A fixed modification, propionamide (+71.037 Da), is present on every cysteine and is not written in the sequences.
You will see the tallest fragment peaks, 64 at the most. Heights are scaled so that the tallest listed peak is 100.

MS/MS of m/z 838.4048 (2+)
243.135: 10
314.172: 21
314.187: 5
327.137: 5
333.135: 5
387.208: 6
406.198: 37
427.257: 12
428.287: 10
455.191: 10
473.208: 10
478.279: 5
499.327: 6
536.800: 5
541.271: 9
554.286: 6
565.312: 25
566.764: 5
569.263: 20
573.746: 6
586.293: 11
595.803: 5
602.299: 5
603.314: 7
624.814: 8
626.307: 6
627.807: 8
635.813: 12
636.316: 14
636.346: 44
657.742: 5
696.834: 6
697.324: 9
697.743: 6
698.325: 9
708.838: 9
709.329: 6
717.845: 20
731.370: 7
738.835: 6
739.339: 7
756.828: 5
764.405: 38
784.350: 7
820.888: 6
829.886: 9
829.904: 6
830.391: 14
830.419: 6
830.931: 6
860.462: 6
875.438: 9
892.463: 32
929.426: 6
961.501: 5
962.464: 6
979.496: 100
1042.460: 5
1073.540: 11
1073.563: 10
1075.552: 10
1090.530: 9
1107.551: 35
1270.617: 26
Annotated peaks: 243.135 is b2, 327.137 is internal-YY, 406.198 is b3, 455.191 is internal-YYQ, 478.279 is y4, 554.286 is y10++, 565.312 is y5, 569.263 is b4, 635.813 is y11++, 636.316 is y11++ 13C, 636.346 is y6, 697.324 is b5, 708.838 is y12-NH3++, 764.405 is y7, 784.350 is b6, 829.886 is parent-NH3++, 830.391 is parent-NH3++ 13C, 875.438 is y8-NH3, 892.463 is y8, 962.464 is y9-NH3, 979.496 is y9, 1090.530 is y10-NH3, 1107.551 is y10, 1270.617 is y11
Proposed peptide: LEYYQSQQASGFVR, 99%
Mods: none
Protein: Protein ZNF365 (ZNF365, Q70YC5)
Protein positions: 289-302
Taxon: Homo sapiens
Cleavage: one end was not made by the enzyme
Order not fixed by the main ion series: L1-E2, G11-R14

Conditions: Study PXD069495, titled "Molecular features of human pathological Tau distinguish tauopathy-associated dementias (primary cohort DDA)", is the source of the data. The biological material was derived from Homo sapiens. Enzymatic digestion was performed using trypsin. These spectra were measured on timsTOF Pro.